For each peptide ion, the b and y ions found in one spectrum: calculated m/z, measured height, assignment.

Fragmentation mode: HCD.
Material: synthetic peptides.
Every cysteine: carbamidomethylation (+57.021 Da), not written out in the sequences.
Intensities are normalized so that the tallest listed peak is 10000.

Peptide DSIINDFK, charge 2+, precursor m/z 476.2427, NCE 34
```text
147.113; I=2120 <y1>
203.066; I=2102 <b2>
294.181; I=6782 <y2>
316.150; I=564 <b3>
409.208; I=2561 <y3>
429.234; I=120 <b4>
523.251; I=5532 <y4>
636.335; I=10000 <y5>
749.419; I=2485 <y6>
836.451; I=224 <y7>
```

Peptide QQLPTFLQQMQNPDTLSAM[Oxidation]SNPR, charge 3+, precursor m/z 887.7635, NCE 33
```text
175.119; I=2793 <y1>
257.124; I=5200 <b2>
272.172; I=2812 <y2>
370.208; I=4048 <b3>
386.215; I=1203 <y3>
473.247; I=1891 <y4>
568.309; I=10000 <b5>
602.785; I=1278 <y11 2+>
620.282; I=1683 <y5>
691.319; I=2295 <y6>
715.377; I=5908 <b6>
778.351; I=6758 <y7>
828.461; I=2491 <b7>
891.435; I=2269 <y8>
956.520; I=1091 <b8>
992.483; I=2947 <y9>
1084.579; I=686 <b9>
1107.510; I=1438 <y10>
1204.563; I=9473 <y11>
1215.619; I=375 <b10>
1318.606; I=2676 <y12>
1343.678; I=351 <b11>
1446.664; I=1079 <y13>
1577.705; I=679 <y14>
```

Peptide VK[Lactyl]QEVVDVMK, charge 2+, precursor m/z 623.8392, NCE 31
```text
147.113; I=10000 <y1>
278.153; I=1965 <y2>
296.162; I=68 <y5 2+>
300.192; I=3545 <b2>
377.222; I=1422 <y3>
410.218; I=84 <y7 2+>
428.250; I=950 <b3>
474.247; I=2310 <y8 2+>
485.266; I=805 <b8 2+>
492.249; I=1587 <y4>
557.293; I=747 <b4>
574.305; I=2571 <y9 2+>
591.317; I=816 <y5>
656.361; I=665 <b5>
690.385; I=648 <y6>
755.430; I=93 <b6>
819.428; I=4622 <y7>
870.457; I=612 <b7>
947.487; I=5513 <y8>
1100.566; I=70 <b9>
1147.603; I=234 <y9>
```